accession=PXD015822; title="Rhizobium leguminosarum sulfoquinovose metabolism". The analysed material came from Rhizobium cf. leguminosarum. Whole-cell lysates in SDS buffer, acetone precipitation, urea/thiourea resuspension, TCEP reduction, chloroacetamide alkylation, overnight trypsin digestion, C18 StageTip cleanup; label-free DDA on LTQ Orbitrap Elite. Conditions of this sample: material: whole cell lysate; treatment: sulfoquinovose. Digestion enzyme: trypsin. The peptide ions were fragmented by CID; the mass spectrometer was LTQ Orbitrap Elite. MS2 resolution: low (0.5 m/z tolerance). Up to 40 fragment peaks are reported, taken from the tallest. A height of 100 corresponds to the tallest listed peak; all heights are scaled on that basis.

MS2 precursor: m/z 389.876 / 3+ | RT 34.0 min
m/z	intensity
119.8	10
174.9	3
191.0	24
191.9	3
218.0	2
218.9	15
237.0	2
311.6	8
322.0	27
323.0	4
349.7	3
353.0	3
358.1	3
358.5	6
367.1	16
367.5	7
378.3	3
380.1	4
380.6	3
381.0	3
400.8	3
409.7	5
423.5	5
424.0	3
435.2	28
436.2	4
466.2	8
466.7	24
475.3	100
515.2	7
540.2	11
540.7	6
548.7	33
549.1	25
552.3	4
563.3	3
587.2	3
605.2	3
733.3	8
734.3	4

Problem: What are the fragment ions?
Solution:
119.8: immonium F
174.9: y(1)
191.0: a(2)
218.9: b(2)
322.0: y(2)
367.1: b(6)^2
435.2: y(3)
436.2: y(3) 13C
466.7: y(7)-17^2 or y(7)-18^2
475.3: y(7)^2
540.2: y(8)-17^2 or y(8)-18^2
548.7: y(8)^2
563.3: y(4)
587.2: b(5)-18
605.2: b(5)
733.3: b(6)
734.3: b(6) 13C

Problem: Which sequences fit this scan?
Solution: AFKEEQIFR (secure)

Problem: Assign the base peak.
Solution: Ion y(7)^2 is the peak at m/z 475.3: the last 7 residues (KEEQIFR), charge 2+.